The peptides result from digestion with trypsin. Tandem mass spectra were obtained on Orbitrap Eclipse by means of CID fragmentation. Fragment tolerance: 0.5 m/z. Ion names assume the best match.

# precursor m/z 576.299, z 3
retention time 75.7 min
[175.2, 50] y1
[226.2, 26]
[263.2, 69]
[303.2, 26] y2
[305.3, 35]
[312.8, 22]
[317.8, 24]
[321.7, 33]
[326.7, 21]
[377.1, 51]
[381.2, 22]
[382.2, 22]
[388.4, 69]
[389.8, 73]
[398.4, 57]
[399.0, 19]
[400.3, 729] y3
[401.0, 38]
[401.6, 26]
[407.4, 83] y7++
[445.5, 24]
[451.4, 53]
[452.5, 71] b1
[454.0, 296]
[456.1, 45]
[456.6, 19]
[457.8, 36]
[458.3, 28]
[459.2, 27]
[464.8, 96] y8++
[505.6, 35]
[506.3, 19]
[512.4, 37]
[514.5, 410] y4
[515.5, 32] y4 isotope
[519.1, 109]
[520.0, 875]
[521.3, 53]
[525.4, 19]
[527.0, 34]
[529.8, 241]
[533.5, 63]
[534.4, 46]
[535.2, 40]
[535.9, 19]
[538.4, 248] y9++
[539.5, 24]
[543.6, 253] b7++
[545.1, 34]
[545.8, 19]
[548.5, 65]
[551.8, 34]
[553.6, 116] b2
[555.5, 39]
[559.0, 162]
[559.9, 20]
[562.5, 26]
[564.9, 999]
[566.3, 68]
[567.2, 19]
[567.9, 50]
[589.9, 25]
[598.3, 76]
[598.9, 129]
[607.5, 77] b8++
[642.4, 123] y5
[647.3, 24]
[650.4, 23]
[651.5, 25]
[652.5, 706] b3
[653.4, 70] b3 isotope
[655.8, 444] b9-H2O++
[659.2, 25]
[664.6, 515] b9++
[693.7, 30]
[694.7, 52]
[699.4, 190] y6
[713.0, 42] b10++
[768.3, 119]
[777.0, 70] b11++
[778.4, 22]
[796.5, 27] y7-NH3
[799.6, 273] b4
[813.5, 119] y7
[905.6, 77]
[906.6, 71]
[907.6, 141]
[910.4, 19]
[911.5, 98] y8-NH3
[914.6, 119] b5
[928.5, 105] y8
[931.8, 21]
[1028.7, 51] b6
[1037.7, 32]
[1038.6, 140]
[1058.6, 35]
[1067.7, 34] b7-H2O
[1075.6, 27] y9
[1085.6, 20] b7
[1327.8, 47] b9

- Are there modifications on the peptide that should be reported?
  Yes, the following: a TMTpro tag on the N-terminus.

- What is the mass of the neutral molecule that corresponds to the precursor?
  Result 1725.875 Da; calc: (m/z − 1.00728) × 3.

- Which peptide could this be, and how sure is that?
  [+304.2071]-FTVFDNGQNPQR
Reliability: high, 99%

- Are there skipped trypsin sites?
  No missed cleavages.